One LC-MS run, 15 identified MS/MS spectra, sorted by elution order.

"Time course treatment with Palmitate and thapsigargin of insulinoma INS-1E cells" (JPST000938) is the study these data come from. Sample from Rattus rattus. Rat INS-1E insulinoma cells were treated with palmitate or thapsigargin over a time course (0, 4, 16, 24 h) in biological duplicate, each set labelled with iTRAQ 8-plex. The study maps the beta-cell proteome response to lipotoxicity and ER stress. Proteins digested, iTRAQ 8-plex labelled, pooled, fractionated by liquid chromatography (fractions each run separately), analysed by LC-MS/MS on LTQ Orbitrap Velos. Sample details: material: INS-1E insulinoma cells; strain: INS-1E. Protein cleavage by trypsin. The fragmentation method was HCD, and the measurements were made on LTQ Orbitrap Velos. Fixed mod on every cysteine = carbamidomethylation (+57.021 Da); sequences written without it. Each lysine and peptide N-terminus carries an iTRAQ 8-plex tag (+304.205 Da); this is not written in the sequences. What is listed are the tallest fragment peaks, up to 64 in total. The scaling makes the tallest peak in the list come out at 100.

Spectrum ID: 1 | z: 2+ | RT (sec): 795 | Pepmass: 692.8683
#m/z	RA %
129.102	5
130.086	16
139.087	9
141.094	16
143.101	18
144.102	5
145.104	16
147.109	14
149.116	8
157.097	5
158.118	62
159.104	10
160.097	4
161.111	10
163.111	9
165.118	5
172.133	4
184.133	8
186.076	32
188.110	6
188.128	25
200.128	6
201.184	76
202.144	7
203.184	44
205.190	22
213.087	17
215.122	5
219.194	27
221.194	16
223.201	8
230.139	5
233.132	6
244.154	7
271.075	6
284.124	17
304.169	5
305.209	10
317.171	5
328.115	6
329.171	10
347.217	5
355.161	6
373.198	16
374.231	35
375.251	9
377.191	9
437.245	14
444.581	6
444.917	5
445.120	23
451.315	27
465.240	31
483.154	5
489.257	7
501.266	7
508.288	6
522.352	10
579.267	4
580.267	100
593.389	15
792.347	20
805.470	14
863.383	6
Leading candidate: CDPDAAK - 0.99
Labelled peaks: 580.267 -> b2, 465.240 -> b1, 451.315 -> y1, 792.347 -> b4, 284.124 -> internal PDA, 593.389 -> y3, 805.470 -> y5, 437.245 -> a1, 522.352 -> y2, 305.209 -> tag ion, 863.383 -> b5, 355.161 -> internal PDAA, 328.115 -> internal DPD

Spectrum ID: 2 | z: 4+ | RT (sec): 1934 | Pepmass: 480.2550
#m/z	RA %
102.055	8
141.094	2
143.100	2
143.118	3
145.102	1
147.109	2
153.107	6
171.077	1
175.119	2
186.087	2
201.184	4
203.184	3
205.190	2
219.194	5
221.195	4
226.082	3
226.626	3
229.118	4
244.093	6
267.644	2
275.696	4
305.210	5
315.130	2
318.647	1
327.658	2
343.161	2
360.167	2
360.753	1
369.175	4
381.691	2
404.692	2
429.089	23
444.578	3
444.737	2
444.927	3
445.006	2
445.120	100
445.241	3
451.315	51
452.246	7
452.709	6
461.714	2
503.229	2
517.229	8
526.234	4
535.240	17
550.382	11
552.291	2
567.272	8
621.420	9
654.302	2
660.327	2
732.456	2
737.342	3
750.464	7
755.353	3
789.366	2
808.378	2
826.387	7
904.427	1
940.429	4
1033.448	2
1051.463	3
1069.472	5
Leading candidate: M(+15.99)DSTANEVEAVK - 0.99
Labelled peaks: 451.315 -> y1, 550.382 -> y2, 621.420 -> y3, 567.272 -> b2, 102.055 -> immonium E, 750.464 -> y4, 826.387 -> b5, 452.246 -> b1, 305.210 -> tag ion, 1069.472 -> b7, 940.429 -> b6, 275.696 -> y2^2, 755.353 -> b4, 737.342 -> b4-18, 1051.463 -> b7-18, 808.378 -> b5-18, 654.302 -> b3, 732.456 -> y4-18, 315.130 -> internal ANE, 343.161 -> internal NEV

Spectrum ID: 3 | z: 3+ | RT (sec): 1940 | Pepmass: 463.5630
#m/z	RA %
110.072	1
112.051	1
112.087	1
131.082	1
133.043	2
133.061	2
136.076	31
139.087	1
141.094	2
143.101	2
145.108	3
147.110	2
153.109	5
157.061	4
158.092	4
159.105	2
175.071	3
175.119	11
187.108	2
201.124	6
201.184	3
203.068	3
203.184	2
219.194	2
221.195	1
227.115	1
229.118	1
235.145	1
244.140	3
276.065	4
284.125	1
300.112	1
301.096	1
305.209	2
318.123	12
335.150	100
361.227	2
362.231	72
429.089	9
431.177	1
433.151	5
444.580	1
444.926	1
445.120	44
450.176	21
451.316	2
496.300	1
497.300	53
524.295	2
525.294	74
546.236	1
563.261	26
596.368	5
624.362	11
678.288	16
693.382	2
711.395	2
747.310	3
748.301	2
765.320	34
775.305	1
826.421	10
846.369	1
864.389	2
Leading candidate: GYVSDIDCR - 0.99
Labelled peaks: 335.150 -> y2, 525.294 -> b2, 362.231 -> b1, 497.300 -> a2, 765.320 -> y6, 136.076 -> immonium Y, 563.261 -> y4, 450.176 -> y3, 678.288 -> y5, 318.123 -> y2-17, 175.119 -> y1, 624.362 -> b3, 826.421 -> b5, 201.124 -> internal DI-28, 596.368 -> a3, 433.151 -> y3-17, 158.092 -> y1-17, 276.065 -> internal DC, 203.068 -> internal SD, 175.071 -> internal SD-28, 747.310 -> y6-18, 305.209 -> tag ion, 711.395 -> b4, 864.389 -> y7, 133.043 -> immonium C(cam), 187.108 -> internal VS, 748.301 -> y6-18 isotope, 693.382 -> b4-18, 846.369 -> y7-18, 229.118 -> internal DI, 112.087 -> immonium R-17, 431.177 -> internal SDID, 546.236 -> y4-17

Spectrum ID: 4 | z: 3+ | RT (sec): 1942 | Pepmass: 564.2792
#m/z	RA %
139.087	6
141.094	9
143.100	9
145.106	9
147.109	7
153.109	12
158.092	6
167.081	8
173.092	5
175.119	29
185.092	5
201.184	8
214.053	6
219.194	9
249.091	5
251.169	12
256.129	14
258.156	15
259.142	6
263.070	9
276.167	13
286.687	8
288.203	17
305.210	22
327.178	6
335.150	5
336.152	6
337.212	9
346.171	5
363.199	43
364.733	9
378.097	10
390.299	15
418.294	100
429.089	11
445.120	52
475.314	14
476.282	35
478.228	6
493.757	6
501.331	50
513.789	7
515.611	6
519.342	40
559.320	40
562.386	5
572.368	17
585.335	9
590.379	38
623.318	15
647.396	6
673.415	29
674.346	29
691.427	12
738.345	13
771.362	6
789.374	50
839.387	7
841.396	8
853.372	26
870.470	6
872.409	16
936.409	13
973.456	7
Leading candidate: ITATM(+15.99)DDM(+15.99)LSTR - 0.99
Labelled peaks: 418.294 -> b1, 789.374 -> y7-64, 501.331 -> b2-18, 363.199 -> y3, 519.342 -> b2, 559.320 -> y5-64, 590.379 -> b3, 476.282 -> y4, 674.346 -> y6-64, 673.415 -> b4-18, 175.119 -> y1, 853.372 -> y7, 305.210 -> tag ion, 572.368 -> b3-18, 258.156 -> y2-18, 623.318 -> y5, 390.299 -> a1, 276.167 -> y2, 738.345 -> y6, 936.409 -> y8-64, 691.427 -> b4, 378.097 -> internal M(+15.99)DD, 263.070 -> internal M(+15.99)D, 259.142 -> y2-17, 158.092 -> y1-17, 173.092 -> internal TA, 562.386 -> a3, 249.091 -> internal TM(+15.99), 346.171 -> y3-17

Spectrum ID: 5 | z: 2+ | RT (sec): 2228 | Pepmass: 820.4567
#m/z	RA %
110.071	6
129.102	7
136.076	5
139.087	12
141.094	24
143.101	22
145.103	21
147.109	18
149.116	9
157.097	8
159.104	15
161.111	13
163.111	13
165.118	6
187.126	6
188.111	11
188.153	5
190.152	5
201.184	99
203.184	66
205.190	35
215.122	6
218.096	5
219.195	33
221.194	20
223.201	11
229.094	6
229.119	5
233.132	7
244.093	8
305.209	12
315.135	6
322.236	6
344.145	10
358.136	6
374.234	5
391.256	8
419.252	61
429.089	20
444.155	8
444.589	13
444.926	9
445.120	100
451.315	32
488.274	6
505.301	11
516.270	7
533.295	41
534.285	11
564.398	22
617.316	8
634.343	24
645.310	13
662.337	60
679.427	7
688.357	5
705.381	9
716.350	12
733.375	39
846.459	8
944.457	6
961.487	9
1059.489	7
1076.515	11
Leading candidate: NNEALDDLK - 0.99
Labelled peaks: 419.252 -> b1, 662.337 -> b3, 533.295 -> b2, 733.375 -> b4, 451.315 -> y1, 634.343 -> a3, 564.398 -> y2, 645.310 -> b3-17, 305.209 -> tag ion, 716.350 -> b4-17, 1076.515 -> b7, 505.301 -> a2, 344.145 -> internal LDD, 705.381 -> a4, 961.487 -> b6, 391.256 -> a1, 846.459 -> b5, 1059.489 -> b7-17, 516.270 -> b2-17, 679.427 -> y3, 944.457 -> b6-17

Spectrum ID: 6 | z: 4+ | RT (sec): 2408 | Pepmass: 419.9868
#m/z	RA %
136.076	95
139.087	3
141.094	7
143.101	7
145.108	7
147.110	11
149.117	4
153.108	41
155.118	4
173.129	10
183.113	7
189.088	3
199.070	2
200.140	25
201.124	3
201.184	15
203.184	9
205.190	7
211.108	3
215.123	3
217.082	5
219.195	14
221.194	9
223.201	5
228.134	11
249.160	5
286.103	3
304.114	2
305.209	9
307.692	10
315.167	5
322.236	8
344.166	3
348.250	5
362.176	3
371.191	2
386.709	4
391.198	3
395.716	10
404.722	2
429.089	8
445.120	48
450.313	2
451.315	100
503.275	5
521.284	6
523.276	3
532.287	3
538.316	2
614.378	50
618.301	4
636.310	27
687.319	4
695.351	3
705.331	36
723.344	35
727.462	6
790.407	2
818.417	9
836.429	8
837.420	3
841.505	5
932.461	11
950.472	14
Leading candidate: DTDSINLYK - 0.99
Labelled peaks: 451.315 -> y1, 136.076 -> immonium Y, 614.378 -> y2, 705.331 -> b4-18, 723.344 -> b4, 636.310 -> b3, 200.140 -> internal IN-28, 950.472 -> b6, 932.461 -> b6-18, 228.134 -> internal IN, 307.692 -> y2^2, 173.129 -> internal SI-28, 305.209 -> tag ion, 818.417 -> b5-18, 836.429 -> b5, 183.113 -> internal SI-18, 521.284 -> b2, 727.462 -> y3, 315.167 -> internal SIN, 841.505 -> y4, 503.275 -> b2-18, 217.082 -> internal TD, 618.301 -> b3-18, 286.103 -> internal TDS-18, 201.124 -> internal SI, 695.351 -> a4, 837.420 -> b5 isotope, 391.198 -> internal NLY, 189.088 -> internal TD-28, 199.070 -> internal TD-18, 304.114 -> internal TDS

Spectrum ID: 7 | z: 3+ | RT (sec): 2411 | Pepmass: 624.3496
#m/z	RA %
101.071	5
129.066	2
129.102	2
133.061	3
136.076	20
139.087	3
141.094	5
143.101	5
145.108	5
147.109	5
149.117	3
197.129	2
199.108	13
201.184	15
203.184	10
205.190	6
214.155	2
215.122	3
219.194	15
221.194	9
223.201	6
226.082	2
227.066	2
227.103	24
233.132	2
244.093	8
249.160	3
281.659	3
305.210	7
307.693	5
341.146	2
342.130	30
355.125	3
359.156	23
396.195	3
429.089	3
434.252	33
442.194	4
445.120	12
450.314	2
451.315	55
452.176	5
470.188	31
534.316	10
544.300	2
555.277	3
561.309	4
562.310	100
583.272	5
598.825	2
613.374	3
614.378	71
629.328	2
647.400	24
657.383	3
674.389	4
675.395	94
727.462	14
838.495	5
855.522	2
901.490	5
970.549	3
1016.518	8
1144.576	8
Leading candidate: EQIPEDQLYK - 0.99
Labelled peaks: 562.310 -> b2, 675.395 -> b3, 614.378 -> y2, 451.315 -> y1, 434.252 -> b1, 470.188 -> internal PEDQ, 342.130 -> internal PED, 647.400 -> a3, 227.103 -> internal PE, 136.076 -> immonium Y, 727.462 -> y3, 199.108 -> internal PE-28, 534.316 -> a2, 1016.518 -> b6, 244.093 -> internal DQ, 1144.576 -> b7, 305.210 -> tag ion, 307.693 -> y2^2, 901.490 -> b5, 838.495 -> y4-17, 101.071 -> immonium Q, 583.272 -> internal PEDQL, 657.383 -> b3-18, 970.549 -> y5, 855.522 -> y4, 598.825 -> y7^2, 544.300 -> b2-18

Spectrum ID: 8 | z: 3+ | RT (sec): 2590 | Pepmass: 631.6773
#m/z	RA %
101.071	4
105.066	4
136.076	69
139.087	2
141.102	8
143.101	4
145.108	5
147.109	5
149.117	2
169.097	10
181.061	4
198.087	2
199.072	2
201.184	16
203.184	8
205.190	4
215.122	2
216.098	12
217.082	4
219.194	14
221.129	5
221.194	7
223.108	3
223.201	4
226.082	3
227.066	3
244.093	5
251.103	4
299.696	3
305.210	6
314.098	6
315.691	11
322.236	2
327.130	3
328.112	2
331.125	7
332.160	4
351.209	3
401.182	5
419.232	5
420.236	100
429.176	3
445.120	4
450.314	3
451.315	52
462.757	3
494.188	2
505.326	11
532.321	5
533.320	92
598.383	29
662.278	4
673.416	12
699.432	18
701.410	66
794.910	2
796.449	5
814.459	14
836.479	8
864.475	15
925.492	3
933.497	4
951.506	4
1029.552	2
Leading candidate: DIPAYSQDTFK - 0.99
Labelled peaks: 420.236 -> b1, 533.320 -> b2, 136.076 -> immonium Y, 701.410 -> b4, 451.315 -> y1, 598.383 -> y2, 699.432 -> y3, 864.475 -> b5, 814.459 -> y4, 673.416 -> a4, 216.098 -> internal SQ, 505.326 -> a2, 169.097 -> internal PA, 141.102 -> internal PA-28, 836.479 -> a5, 331.125 -> internal SQD, 305.210 -> tag ion, 796.449 -> y4-18, 244.093 -> internal QD, 332.160 -> internal PAY, 101.071 -> immonium Q, 217.082 -> internal DT, 251.103 -> internal YS, 933.497 -> b6-18, 951.506 -> b6, 662.278 -> internal PAYSQD, 925.492 -> y5-17, 223.108 -> internal YS-28, 299.696 -> y2^2, 462.757 -> y5-18^2, 199.072 -> internal DT-18, 494.188 -> internal YSQD, 1029.552 -> y6, 198.087 -> internal SQ-18

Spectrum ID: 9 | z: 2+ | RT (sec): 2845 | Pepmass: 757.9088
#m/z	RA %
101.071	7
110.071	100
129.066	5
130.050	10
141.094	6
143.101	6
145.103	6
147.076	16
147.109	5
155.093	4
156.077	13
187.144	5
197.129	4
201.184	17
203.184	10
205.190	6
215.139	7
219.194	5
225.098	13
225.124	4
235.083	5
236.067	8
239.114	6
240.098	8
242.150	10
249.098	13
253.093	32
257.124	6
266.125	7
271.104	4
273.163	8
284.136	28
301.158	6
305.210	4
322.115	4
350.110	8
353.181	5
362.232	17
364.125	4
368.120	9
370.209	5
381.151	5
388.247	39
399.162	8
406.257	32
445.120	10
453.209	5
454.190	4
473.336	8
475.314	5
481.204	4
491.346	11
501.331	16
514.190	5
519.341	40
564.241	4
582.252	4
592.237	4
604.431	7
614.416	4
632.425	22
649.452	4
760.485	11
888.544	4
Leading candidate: TLLQQLDDHQ - 0.99
Labelled peaks: 110.071 -> immonium H, 519.341 -> b2, 253.093 -> internal DH, 406.257 -> b1, 284.136 -> y2, 632.425 -> b3, 147.076 -> y1, 501.331 -> b2-18, 225.098 -> internal DH-28, 760.485 -> b4, 491.346 -> a2, 242.150 -> internal LQ, 130.050 -> y1-17, 368.120 -> internal DDH, 399.162 -> y3, 604.431 -> a3, 266.125 -> y2-18, 101.071 -> immonium Q, 257.124 -> internal QQ, 514.190 -> y4, 370.209 -> internal LQQ, 381.151 -> y3-18, 129.066 -> y1-18, 305.210 -> tag ion, 888.544 -> b5, 614.416 -> b3-18, 481.204 -> internal LDDH

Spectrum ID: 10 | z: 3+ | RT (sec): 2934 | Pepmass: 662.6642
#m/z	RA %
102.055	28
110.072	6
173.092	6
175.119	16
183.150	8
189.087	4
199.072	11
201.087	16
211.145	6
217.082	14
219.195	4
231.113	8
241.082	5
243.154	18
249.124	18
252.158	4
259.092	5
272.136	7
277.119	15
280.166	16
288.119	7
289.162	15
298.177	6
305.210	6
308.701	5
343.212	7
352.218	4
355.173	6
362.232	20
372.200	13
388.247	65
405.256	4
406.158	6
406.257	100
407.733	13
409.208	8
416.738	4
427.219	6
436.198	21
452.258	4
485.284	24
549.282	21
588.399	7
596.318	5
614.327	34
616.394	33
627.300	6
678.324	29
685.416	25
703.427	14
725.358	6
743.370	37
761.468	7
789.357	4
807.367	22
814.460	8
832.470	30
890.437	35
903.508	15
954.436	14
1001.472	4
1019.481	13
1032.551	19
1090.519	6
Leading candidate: TPLSEAEFEEIM(+15.99)NR - 0.99
Labelled peaks: 406.257 -> b1, 743.370 -> y6-64, 890.437 -> y7-64, 614.327 -> y5-64, 616.394 -> b3, 832.470 -> b5, 678.324 -> y5, 102.055 -> immonium E, 685.416 -> b4-18, 485.284 -> y4-64, 807.367 -> y6, 436.198 -> y3, 549.282 -> y4, 1032.551 -> b7, 249.124 -> internal EF-28, 175.119 -> y1, 280.166 -> internal PLS-18, 201.087 -> internal EA, 289.162 -> y2, 277.119 -> internal EF, 903.508 -> b6, 954.436 -> y7, 217.082 -> internal SE, 703.427 -> b4, 1019.481 -> y8-64, 372.200 -> y3-64, 199.072 -> internal SE-18, 814.460 -> b5-18, 183.150 -> internal PL-28, 272.136 -> y2-17, 288.119 -> internal SEA, 588.399 -> a3, 298.177 -> internal PLS, 406.158 -> internal EFE, 627.300 -> internal PLSEAE, 1090.519 -> y9-64, 427.219 -> internal PLSE, 211.145 -> internal PL, 173.092 -> internal EA-28, 305.210 -> tag ion, 259.092 -> internal EE, 241.082 -> internal EE-18, 789.357 -> y6-18, 189.087 -> internal SE-28

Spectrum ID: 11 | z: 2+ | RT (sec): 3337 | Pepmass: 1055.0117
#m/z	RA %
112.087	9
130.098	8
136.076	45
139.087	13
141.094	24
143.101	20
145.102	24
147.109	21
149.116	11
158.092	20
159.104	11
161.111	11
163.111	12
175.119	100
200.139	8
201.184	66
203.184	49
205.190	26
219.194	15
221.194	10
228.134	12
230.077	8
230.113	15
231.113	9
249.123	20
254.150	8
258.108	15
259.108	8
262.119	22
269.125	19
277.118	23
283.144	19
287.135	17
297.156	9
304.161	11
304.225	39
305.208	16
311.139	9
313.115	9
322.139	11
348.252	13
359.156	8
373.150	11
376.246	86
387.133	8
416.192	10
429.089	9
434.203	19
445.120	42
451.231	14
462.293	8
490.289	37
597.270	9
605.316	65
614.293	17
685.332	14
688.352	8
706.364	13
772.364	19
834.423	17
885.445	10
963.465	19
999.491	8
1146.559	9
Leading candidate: ANDTQEFNLSAYFER - 0.99
Labelled peaks: 175.119 -> y1, 376.246 -> b1, 605.316 -> b3, 136.076 -> immonium Y, 490.289 -> b2, 277.118 -> internal EF, 262.119 -> internal FN, 249.123 -> internal EF-28, 158.092 -> y1-17, 434.203 -> y3-17, 772.364 -> y6, 283.144 -> internal YF-28, 963.465 -> b6, 614.293 -> y4, 287.135 -> y2-17, 834.423 -> b5, 305.208 -> tag ion, 230.113 -> internal TQ, 258.108 -> internal QE, 451.231 -> y3, 685.332 -> y5, 348.252 -> a1, 706.364 -> b4, 228.134 -> internal NL, 304.161 -> y2, 322.139 -> internal SAY, 885.445 -> y7, 311.139 -> internal YF, 1146.559 -> y9, 112.087 -> immonium R-17, 597.270 -> y4-17, 230.077 -> internal ND, 688.352 -> b4-18, 462.293 -> a2, 259.108 -> internal EF-18, 999.491 -> y8, 200.139 -> internal NL-28, 359.156 -> internal TQE

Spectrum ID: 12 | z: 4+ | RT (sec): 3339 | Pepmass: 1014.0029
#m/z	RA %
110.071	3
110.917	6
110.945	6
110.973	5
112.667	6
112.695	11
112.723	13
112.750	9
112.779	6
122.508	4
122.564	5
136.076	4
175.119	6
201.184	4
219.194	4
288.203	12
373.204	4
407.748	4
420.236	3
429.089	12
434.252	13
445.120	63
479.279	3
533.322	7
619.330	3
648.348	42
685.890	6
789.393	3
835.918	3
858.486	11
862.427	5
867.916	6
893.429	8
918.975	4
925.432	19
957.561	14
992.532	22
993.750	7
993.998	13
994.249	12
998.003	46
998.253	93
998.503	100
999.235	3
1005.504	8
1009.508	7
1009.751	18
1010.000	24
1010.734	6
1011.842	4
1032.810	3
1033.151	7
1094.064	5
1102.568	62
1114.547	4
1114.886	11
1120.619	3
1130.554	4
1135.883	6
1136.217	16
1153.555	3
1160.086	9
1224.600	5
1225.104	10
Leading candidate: EVDPLVYNM(+15.99)SHEDPGNVSYSEIGGLSEQIRELR - 0.90
Labelled peaks: 998.503 -> precursor-64^4 2nd isotope, 998.253 -> precursor-64^4 isotope, 1102.568 -> y20^2, 998.003 -> precursor-64^4, 648.348 -> b3, 1010.000 -> precursor-17^4 isotope, 925.432 -> b13^2, 1009.751 -> precursor-17^4, 1136.217 -> y30^3 isotope, 957.561 -> b6, 434.252 -> b1, 288.203 -> y2, 858.486 -> b5, 1225.104 -> y22^2 isotope, 1160.086 -> y21^2, 533.322 -> b2, 1009.508 -> precursor-18^4, 1033.151 -> y27^3 isotope, 867.916 -> b12^2, 1135.883 -> y30^3, 685.890 -> y12^2, 175.119 -> y1, 1224.600 -> y22^2, 1094.064 -> y20-17^2, 862.427 -> y23^3, 918.975 -> y16^2, 136.076 -> immonium Y, 407.748 -> y6^2, 110.071 -> immonium H, 1120.619 -> b7, 1032.810 -> y27^3

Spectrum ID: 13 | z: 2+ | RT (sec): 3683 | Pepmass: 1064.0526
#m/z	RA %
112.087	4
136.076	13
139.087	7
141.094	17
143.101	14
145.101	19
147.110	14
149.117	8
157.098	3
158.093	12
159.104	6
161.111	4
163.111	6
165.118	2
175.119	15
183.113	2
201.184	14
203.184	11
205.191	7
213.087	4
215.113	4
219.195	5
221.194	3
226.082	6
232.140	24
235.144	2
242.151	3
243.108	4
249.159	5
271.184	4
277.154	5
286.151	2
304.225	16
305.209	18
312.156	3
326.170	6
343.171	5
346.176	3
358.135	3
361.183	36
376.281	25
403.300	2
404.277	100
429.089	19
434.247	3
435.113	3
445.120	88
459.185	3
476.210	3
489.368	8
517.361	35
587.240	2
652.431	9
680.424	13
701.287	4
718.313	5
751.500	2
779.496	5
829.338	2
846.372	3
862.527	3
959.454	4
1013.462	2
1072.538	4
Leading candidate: VLYVM(+15.99)ELLQNQDEGR - 0.99
Labelled peaks: 404.277 -> b1, 361.183 -> y3, 517.361 -> b2, 232.140 -> y2, 305.209 -> tag ion, 175.119 -> y1, 680.424 -> b3, 136.076 -> immonium Y, 158.093 -> y1-17, 652.431 -> a3, 489.368 -> a2, 718.313 -> y6, 277.154 -> internal LY, 343.171 -> y3-18, 779.496 -> b4, 249.159 -> internal LY-28, 243.108 -> internal QN, 701.287 -> y6-17, 112.087 -> immonium R-17, 959.454 -> y8, 1072.538 -> y9, 215.113 -> y2-17, 846.372 -> y7, 358.135 -> internal NQD, 476.210 -> y4, 459.185 -> y4-17, 242.151 -> internal LQ, 862.527 -> b5-64, 829.338 -> y7-17, 587.240 -> y5-17, 751.500 -> a4

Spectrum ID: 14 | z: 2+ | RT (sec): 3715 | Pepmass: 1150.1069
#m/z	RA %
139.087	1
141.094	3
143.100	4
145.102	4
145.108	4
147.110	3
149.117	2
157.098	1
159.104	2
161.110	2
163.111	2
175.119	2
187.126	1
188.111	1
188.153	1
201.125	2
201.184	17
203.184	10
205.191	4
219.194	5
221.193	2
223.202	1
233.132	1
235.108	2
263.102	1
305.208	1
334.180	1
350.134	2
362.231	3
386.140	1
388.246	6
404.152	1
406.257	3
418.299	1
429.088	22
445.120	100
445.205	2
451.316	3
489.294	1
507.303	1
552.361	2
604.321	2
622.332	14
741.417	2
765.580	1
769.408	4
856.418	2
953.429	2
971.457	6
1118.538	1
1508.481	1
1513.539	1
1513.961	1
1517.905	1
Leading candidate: TTDFSDFLSIVGCTK - 0.90
Labelled peaks: 622.332 -> b3, 971.457 -> b6, 769.408 -> b4, 451.316 -> y1, 406.257 -> b1, 604.321 -> b3-18, 552.361 -> y2, 856.418 -> b5, 1118.538 -> b7, 507.303 -> b2, 305.208 -> tag ion, 489.294 -> b2-18

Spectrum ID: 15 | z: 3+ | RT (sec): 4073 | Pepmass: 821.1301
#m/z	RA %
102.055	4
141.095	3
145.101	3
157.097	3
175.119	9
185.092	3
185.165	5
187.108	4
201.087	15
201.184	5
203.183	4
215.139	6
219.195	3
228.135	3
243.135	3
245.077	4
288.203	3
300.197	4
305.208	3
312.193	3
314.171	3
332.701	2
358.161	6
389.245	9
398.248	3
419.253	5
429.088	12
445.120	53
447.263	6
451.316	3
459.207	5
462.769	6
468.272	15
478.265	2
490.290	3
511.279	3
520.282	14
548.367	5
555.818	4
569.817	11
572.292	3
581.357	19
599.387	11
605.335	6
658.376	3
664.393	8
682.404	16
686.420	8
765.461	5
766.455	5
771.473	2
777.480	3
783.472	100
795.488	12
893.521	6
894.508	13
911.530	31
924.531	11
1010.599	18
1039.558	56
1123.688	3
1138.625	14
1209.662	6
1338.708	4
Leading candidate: YLTLEDVAELVQPSPLTLR - 0.99
Labelled peaks: 783.472 -> y7, 1039.558 -> b6, 911.530 -> y8, 581.357 -> b2, 1010.599 -> y9, 682.404 -> b3, 201.087 -> internal AE, 468.272 -> b1, 1138.625 -> b7, 894.508 -> y8-17, 795.488 -> b4, 924.531 -> b5, 599.387 -> y5, 389.245 -> y3, 175.119 -> y1, 664.393 -> b3-18, 686.420 -> y6, 447.263 -> y8-18^2, 1209.662 -> b8, 358.161 -> internal LED, 215.139 -> internal LT, 893.521 -> y8-18, 459.207 -> internal TLED, 765.461 -> y7-18, 766.455 -> y7-17, 102.055 -> immonium E, 245.077 -> internal ED, 1338.708 -> b9, 300.197 -> y5^2, 243.135 -> internal LE, 305.208 -> tag ion, 288.203 -> y2, 228.135 -> internal VQ, 1123.688 -> y10, 777.480 -> b4-18, 185.092 -> internal PS, 314.171 -> internal AEL, 157.097 -> internal PS-28, 312.193 -> internal PLT